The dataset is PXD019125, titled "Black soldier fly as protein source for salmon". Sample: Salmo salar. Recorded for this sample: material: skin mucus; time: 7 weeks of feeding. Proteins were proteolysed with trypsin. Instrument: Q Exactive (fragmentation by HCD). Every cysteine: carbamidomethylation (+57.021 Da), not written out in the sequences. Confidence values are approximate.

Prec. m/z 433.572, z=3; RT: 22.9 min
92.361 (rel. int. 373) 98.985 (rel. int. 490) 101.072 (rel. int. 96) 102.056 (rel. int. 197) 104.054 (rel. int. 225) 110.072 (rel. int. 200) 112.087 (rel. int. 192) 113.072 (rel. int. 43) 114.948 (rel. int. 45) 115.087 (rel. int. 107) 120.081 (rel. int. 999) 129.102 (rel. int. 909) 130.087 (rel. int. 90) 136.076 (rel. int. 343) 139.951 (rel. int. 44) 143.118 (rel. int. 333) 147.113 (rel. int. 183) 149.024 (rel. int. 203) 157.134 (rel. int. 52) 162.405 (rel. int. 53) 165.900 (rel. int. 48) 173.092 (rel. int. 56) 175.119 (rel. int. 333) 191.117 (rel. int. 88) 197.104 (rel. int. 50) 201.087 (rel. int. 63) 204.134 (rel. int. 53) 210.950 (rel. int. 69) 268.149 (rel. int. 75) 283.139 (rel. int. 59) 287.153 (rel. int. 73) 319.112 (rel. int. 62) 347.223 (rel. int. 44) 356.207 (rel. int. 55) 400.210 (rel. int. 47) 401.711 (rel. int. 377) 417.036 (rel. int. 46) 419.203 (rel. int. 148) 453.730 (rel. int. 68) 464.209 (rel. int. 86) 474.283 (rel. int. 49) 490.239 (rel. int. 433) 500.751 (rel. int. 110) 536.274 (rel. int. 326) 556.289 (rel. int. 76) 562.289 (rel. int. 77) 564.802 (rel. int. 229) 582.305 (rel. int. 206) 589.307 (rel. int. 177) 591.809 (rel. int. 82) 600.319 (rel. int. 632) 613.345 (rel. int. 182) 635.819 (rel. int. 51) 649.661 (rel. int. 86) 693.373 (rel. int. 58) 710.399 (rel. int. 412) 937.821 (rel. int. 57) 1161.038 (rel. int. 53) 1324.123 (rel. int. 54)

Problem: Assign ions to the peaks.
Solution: 147.113 = y1+ +K; 613.345 = y4+ +YRF; 710.399 = y5+ +P; 564.802 = y8++ +FRD; 600.319 = y9++ +A; 474.283 = b4+; 589.307 = b5+ +D; 129.102 = y1-H2O+; 130.087 = y1-NH3+; 693.373 = y5-NH3+; 556.289 = y8-NH3++; 591.809 = y9-NH3++; 143.118 = a2+; 419.203 = FRD internal; 490.239 = AFRD internal; 112.087 = R-NH3 immonium; 120.081 = F immonium; 136.076 = Y immonium

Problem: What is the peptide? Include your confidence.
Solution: VAFRDPYRFK
Estimated probability: 99%
Not ruled out: n/a

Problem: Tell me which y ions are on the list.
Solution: y1, y4, y5, y8 and y9.